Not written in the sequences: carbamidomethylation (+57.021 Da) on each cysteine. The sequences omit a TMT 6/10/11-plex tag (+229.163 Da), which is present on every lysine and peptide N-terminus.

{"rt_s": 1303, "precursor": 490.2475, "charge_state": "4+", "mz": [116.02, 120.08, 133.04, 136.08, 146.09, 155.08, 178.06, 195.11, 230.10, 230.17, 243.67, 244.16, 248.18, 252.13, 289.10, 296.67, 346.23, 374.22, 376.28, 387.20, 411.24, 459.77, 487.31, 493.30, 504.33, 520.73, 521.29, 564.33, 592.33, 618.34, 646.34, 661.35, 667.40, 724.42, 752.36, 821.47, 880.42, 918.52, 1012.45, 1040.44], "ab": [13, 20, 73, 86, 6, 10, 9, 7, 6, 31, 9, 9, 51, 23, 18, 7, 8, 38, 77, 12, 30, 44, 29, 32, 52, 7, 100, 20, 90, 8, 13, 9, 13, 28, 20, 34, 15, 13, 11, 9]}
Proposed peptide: GSFACQCPPGYQK
Posterior probability: 0.99
Elemental formula: C80[13C]8H134N20[15N]2O24S2 | Calculated mass: 1956.9592 Da | Mass error: +0.9 ppm | Share of listed intensity explained: 86% | Bonds covered: 11 of 12 | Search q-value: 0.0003 | Protein: EGF-containing fibulin-like extracellular matrix protein 1 (EFEMP1, Q12805) | Protein positions: 195-207 | Species: Homo sapiens | Measured neutral mass: 1956.961 Da
Peak assignments:
120.08	imm. F
133.04	imm. C(cam)
136.08	imm. Y
155.08	PG internal
195.11	PP internal
230.17	tag ion
244.16	y2-NH3++
252.13	PPG internal
289.10	CQ internal
346.23	a2
374.22	b2
376.28	y1
411.24	y5++
459.77	y6++
487.31	y2-NH3
493.30	a3
504.33	y2
521.29	b3
564.33	a4
592.33	b4
667.40	y3
724.42	y4
752.36	b5
821.47	y5
880.42	b6
918.52	y6
1012.45	a7
1040.44	b7

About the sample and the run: Organism(s): Homo sapiens. Recorded for this sample: material: vitreous humor. The proteins had been digested by trypsin. Fragmentation by HCD; spectra measured on Orbitrap Exploris 480.